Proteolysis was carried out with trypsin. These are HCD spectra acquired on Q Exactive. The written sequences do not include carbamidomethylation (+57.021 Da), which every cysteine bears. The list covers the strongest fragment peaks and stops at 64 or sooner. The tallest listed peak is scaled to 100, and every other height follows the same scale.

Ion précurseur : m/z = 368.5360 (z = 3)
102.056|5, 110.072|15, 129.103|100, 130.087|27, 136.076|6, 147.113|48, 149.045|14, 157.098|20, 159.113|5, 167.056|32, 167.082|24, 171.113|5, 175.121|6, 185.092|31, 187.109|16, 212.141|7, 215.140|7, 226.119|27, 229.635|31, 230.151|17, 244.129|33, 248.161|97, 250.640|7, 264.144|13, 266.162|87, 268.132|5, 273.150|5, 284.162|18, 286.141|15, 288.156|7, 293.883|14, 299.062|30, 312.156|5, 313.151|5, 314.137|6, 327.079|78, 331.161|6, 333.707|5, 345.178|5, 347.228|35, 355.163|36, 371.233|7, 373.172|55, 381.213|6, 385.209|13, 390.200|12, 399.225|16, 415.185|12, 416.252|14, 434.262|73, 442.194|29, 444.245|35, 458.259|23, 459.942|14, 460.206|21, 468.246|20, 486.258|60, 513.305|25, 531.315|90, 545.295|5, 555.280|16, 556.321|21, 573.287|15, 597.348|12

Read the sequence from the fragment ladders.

Precursor record: m/z 368.5360 | charge 3+ | neutral mass 1102.586 Da.

y series from the C-terminal end, starting value H2O + H+ (19.018):
y1 147.113: +128.095 = K
y2 248.161: +101.048 = T
y3 347.228: +99.067 = V
y4 434.262: +87.034 = S
y5 531.315: +97.053 = P
Taking the last y ion from MH+ leaves 572.28 = a gap (residues unknown)

Stepping through the b ions from the N-terminus, beginning from a proton (1.007):
b2 244.129: +243.122 = a gap that may be D + K, or R + S (this step gives no order)
b3 373.172: +129.043 = E
b4 486.258: +113.086 = L/I
b5 573.287: +87.029 = S

Reading, N- to C-terminus: [243.122 Da]ELSPSVTK (unresolved stretches are given as masses). L = Leu or Ile.

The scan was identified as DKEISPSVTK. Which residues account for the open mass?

DK weighs 243.122, for the gap of 243.122.
Peptide mass: 1102.587 Da (calculated).

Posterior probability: 99%
Ion assignments:
147.113  y1
248.161  y2
347.228  y3
434.262  y4
531.315  y5
266.162  y5++
244.129  b2
373.172  b3
486.258  b4
573.287  b5
129.103  y1-H2O
130.087  y1-NH3
230.151  y2-H2O
416.252  y4-H2O
513.305  y5-H2O
226.119  b2-H2O
355.163  b3-H2O
468.246  b4-H2O
555.280  b5-H2O
345.178  a3
458.259  a4
545.295  a5
157.098  internal SP-CO
159.113  internal SV-CO
167.082  internal SP-H2O
185.092  internal SP
187.109  internal SV
284.162  internal PSV
288.156  internal SVT
385.209  internal ISPS
102.056  E immonium